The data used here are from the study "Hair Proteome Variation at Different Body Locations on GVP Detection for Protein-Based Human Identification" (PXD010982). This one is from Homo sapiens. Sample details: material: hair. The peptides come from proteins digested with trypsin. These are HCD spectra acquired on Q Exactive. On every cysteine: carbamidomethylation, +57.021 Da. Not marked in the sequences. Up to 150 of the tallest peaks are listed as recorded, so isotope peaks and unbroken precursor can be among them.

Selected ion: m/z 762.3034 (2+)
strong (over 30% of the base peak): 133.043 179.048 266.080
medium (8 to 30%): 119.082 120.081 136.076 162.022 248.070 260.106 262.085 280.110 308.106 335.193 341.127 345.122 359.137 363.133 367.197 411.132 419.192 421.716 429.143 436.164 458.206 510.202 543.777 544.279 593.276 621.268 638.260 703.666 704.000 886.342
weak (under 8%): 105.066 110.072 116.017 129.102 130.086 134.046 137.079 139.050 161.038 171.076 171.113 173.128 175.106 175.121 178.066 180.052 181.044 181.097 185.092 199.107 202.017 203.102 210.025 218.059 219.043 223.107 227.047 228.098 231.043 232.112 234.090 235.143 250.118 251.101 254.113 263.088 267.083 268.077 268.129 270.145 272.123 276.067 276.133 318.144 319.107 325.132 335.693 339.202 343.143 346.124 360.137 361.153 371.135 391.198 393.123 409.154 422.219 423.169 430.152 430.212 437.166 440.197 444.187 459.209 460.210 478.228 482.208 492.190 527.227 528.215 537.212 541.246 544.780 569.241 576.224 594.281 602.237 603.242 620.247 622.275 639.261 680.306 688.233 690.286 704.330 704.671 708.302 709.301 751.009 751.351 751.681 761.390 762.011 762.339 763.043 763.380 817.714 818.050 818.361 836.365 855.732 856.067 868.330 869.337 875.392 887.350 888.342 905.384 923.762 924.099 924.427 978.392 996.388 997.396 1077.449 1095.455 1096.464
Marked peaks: y1 +C 179.048, y2 +S 266.080, y3 +Y 429.143, y4 +V 528.215, y7 +PTC 886.342, b2 +TT 203.102, b3 +C 363.133, b4 +F 510.202, b5 +Q 638.260, b7 +PT 836.365, b8 +C 996.388, b9 +V 1095.455, y1-H2O 161.038, y2-H2O 248.070, y3-H2O 411.132, y7-H2O 868.330, b2-H2O 185.092, b3-H2O 345.122, b4-H2O 492.190, b5-H2O 620.247, b9-H2O 1077.449, a2 175.106, a4 482.208, int. PT-CO 171.113, int. PT-H2O 181.097, int. PT 199.107, int. YS-CO 223.107, int. CV-CO 232.112, int. TC-CO 234.090, int. YS 251.101, int. CV 260.106, int. TC 262.085, int. FQ 276.133, int. CF-CO 280.110, int. CF 308.106, int. PTC-H2O 341.127, int. TCV-H2O 343.143, int. PTC 359.137, int. TCV 361.153, int. TCF 409.154, int. CVY 423.169, int. CFQ 436.164, int. PTCV 458.206, int. TCFQ 537.212, int. PTCVY 621.268, int. PTCVYS 708.302, F immonium 120.081, C(cam) immonium 133.043, Y immonium 136.076, C(cam) immonium isotope 134.046, Y immonium isotope 137.079, y1 isotope 180.052, int. TC isotope 263.088, y2 isotope 267.083, b3-H2O isotope 346.124, int. PTC isotope 360.137, int. CFQ isotope 437.166, int. PTCV isotope 459.209, int. PTCV 2nd isotope 460.210, int. PTCVY isotope 622.275, b5 isotope 639.261, int. PTCVYS isotope 709.301, y7-H2O isotope 869.337, y7 isotope 887.350, b8 isotope 997.396, b9 isotope 1096.464
Rank 1: TTCFQPTCVYSC
Match confidence: very strong, 99%
Mods: only the fixed ones; Molecular formula: C63H94N16O22S3; Monoisotopic mass: 1522.5891 Da; Error: +2.1 ppm; Bond coverage: 9 of 11; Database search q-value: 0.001; From protein: Keratin-associated protein 9-3 (KRTAP9-3, Q9BYQ3); Residues: 142-153; Measured neutral mass: 1522.592 Da; Cleavage: one end was not made by the enzyme